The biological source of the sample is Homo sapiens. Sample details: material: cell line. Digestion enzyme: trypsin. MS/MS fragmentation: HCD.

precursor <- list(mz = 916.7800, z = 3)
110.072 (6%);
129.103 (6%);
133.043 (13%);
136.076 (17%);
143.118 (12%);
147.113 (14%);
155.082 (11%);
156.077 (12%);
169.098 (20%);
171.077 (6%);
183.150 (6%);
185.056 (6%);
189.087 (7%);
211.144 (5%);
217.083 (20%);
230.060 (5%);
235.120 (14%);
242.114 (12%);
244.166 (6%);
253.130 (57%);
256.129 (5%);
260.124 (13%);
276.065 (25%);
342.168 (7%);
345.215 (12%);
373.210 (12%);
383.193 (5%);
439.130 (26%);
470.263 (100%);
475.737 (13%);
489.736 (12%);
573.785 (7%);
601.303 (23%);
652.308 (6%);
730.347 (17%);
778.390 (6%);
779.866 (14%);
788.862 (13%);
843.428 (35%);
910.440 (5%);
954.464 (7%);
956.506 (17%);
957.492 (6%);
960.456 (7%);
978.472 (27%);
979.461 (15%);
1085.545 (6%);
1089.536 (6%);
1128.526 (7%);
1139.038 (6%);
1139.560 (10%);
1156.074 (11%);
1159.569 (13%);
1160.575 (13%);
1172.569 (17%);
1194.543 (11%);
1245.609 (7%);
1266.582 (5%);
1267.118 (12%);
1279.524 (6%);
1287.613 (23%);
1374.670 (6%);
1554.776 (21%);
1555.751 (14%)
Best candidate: TDPGTATN[+0.9840]HQGLPAVDSEILEMPPEK
Posterior probability: 50%
Other contenders: TDPGTATNHQ[+0.9840]GLPAVDSEILEMPPEK, 30%; TDPGTATNHQGLPAVDSEILEMPPEK as its M+1 isotope, 20%
Source protein: UBX domain-containing protein 7 (UBXN7, O94888) | Residues: 373-398 | Protein's organism: Homo sapiens | Measured neutral mass: 2747.318 Da
Fragment matches (first sequence):
  147.113 y1
  373.210 y3
  470.263 y4
  601.303 y5
  730.347 y6
  843.428 y7
  956.506 y8
  1085.545 y9
  1287.613 y11
  1554.776 y14
  217.083 b2
  1194.543 b12
  788.862 b16(2+)
  129.103 y1-18
  779.866 b16-18(2+)
  189.087 a2
  155.082 int PG
  169.098 int PA
  183.150 int LP-28
  211.144 int LP
  256.129 int PGT
  383.193 int PAVD
  110.072 H immonium